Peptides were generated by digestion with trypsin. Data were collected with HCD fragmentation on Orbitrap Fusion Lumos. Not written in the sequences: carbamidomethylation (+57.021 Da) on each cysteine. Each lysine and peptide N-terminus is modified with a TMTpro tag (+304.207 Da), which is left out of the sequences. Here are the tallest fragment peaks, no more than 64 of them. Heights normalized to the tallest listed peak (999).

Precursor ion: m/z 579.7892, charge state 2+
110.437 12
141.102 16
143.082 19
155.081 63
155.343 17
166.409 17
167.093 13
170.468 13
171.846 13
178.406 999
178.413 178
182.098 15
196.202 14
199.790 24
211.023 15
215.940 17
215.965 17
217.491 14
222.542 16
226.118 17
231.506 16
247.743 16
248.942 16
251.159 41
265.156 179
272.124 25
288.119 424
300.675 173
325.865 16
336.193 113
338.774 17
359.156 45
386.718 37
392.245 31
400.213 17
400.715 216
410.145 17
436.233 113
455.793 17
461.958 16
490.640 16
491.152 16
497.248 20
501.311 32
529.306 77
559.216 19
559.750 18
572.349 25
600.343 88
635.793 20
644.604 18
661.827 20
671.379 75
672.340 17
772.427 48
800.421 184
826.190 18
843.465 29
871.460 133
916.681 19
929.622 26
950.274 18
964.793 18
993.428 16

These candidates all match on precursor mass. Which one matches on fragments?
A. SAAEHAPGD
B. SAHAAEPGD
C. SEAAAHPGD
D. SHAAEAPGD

SHAAEAPGD (D).

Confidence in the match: 99%
Labelled peaks:
  226.118 internal APG
  272.124 internal AAE
  288.119 y(3)
  336.193 b(4)^2
  359.156 y(4)
  392.245 b(1)
  400.715 b(5)^2
  436.233 b(6)^2
  501.311 a(2)
  529.306 b(2)
  572.349 a(3)
  600.343 b(3)
  671.379 b(4)
  772.427 a(5)
  800.421 b(5)
  843.465 a(6)
  871.460 b(6)